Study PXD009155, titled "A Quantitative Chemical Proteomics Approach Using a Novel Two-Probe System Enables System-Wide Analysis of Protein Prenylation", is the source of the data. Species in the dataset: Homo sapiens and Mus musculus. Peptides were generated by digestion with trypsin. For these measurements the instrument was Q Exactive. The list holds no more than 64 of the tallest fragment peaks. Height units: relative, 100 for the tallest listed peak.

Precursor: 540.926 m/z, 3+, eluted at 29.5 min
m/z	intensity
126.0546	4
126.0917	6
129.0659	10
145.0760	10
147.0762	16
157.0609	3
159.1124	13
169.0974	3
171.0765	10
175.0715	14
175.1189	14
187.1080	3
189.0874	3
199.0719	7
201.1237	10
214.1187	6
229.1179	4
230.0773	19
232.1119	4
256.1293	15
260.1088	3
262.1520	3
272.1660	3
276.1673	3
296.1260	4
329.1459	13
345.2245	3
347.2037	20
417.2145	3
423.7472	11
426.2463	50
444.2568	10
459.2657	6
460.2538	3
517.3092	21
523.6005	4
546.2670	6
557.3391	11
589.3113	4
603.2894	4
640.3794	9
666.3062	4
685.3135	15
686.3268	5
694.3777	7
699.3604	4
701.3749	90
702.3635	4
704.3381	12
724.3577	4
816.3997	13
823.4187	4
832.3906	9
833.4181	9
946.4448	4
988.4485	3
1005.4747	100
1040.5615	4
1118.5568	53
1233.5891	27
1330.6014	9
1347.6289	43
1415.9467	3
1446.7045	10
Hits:
1. SSVNDIGDDWK(cam)ATR - 65%
2. SSVNDIGDD(cam)WKATR - 10%
3. another sequence or form - 25%
Measured neutral mass: 1619.756 Da
What each peak is for the first candidate: 147.0762 a2+, 157.0609 b2-H2O+, 159.1124 SV-CO internal, 169.0974 SV-H2O internal, 175.0715 b2+, 175.1189 y1+, 187.1080 SV internal, 201.1237 DI-CO internal, 214.1187 VN internal, 229.1179 DI internal, 230.0773 ND internal, 256.1293 b3-H2O+, 276.1673 y2+, 329.1459 VND internal, 347.2037 y3+, 417.2145 y6++, 701.3749 y5-NH3+, 816.3997 y6-NH3+, 833.4181 y6+, 988.4485 y8-NH3+, 1005.4747 y8+, 1118.5568 y9+, 1233.5891 y10+, 1330.6014 y11-NH3+, 1347.6289 y11+, 1446.7045 y12+